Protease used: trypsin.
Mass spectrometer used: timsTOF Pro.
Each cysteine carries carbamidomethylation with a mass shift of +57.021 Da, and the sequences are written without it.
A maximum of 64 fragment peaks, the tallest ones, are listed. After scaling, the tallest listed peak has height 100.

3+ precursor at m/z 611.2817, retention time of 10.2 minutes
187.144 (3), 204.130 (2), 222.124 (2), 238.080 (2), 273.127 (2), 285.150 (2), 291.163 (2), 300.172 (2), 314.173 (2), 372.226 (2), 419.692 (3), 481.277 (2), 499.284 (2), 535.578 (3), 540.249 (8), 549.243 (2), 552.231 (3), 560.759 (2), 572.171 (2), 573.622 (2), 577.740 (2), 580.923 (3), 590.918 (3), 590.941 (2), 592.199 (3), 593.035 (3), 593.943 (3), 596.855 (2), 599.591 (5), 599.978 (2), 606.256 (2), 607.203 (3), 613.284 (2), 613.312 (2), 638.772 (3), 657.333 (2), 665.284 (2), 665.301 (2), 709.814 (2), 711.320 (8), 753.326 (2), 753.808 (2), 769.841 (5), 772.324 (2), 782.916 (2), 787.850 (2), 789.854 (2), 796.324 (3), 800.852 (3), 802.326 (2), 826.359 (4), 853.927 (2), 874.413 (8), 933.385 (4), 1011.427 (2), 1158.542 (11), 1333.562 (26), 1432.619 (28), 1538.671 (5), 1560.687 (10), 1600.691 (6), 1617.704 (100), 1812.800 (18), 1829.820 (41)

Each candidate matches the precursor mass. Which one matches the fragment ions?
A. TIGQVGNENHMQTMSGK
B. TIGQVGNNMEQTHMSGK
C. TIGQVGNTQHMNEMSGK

Option C.

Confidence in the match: 99%
Fragment ions: y2 (204.130), y3 (291.163), y6 (665.284), y7 (796.324), y8 (933.385), y11 2+ (638.772), y12 (1333.562), y13 (1432.619), y14 (1560.687), y15 (1617.704), b5 (499.284), y14-NH3 2+ (772.324), y15-NH3 (1600.691), y15-NH3 2+ (800.852), b5-H2O (481.277), a2 (187.144)